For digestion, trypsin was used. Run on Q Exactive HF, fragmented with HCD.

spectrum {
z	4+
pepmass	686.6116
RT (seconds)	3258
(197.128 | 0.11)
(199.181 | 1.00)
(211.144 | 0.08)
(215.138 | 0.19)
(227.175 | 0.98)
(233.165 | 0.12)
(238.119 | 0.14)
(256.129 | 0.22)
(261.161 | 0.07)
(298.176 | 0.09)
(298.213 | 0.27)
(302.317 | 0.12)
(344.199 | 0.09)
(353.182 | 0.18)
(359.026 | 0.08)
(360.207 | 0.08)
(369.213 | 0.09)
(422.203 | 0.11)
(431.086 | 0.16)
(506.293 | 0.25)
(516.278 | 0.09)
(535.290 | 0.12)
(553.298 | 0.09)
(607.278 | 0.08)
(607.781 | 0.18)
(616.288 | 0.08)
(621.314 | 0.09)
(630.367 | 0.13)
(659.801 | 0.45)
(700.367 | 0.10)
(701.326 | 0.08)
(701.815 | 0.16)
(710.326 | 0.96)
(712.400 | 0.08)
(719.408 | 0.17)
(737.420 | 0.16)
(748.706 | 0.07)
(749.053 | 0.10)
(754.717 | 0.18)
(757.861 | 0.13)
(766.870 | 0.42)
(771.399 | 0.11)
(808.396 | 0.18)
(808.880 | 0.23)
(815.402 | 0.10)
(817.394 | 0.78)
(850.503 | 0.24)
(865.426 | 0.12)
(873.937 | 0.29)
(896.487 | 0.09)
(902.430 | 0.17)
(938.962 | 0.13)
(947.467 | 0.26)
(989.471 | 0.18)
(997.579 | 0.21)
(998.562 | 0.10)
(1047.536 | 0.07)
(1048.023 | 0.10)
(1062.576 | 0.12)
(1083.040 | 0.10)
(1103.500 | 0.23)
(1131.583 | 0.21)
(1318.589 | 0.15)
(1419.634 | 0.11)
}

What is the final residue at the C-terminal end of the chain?
Lysine, K.

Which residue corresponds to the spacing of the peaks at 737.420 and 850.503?
Gap 113.083: leucine or isoleucine (L/I), residue mass 113.084.

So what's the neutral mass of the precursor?
2742.417 Da = 4 × (m/z − 1.00728).

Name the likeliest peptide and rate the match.
LLAPSPASLFLTLTSQNSSGHDGSSKK (99%)

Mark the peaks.
199.181 (a2), 227.175 (b2), 710.326 (y14++), 817.394 (y16++), 659.801 (y13++), 766.870 (y15++), 873.937 (y17++), 298.213 (b3), 947.467 (y18++), 506.293 (y5), 850.503 (b9), 808.880 (y16-NH3++), 1103.500 (y11), 256.129 (internal-APS), 997.579 (b10), 1131.583 (y22++), 215.138 (internal-LT), 607.781 (y12-NH3++), 808.396 (y16-H2O++), 754.717 (y22+++), 989.471 (y10), 353.182 (internal-APSP), 719.408 (b8-H2O), 902.430 (y9), 737.420 (b8), 701.815 (y14-NH3++), 1318.589 (y13), 238.119 (internal-APS-H2O), 938.962 (y18-NH3++), 757.861 (y15-H2O++), 233.165 (internal-LF-CO), 865.426 (y17-NH3++), 1419.634 (y14), 197.128 (internal-LT-H2O), 815.402 (y8), 1083.040 (y21++), 516.278 (internal-PASLF), 369.213 (internal-LAPS), 553.298 (internal-PSPASL), 621.314 (y6), 616.288 (y12++), 607.278 (y12-H2O++), 701.326 (y14-H2O++), 1047.536 (y20++), 261.161 (internal-LF)

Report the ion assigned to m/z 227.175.
Peak at m/z 227.175, assigned b2: the first 2 residues (LL), charge 1+.